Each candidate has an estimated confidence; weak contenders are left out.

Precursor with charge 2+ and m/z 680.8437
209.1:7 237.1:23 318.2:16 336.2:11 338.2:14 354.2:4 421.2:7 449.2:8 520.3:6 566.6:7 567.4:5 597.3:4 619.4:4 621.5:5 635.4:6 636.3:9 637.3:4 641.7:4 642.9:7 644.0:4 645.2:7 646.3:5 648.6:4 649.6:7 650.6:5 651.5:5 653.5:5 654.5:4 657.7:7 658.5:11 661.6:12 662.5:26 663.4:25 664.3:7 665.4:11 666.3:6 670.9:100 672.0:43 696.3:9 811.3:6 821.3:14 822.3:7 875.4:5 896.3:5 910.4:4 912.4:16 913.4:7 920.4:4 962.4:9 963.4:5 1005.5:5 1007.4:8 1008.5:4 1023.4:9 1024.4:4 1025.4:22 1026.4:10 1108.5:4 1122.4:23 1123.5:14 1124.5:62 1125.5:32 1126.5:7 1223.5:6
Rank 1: not identified

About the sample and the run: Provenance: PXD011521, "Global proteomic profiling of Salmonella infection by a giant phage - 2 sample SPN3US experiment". Digestion protease: trypsin. For these measurements the instrument was LTQ Orbitrap Velos. Fragment tolerance: 0.5 m/z.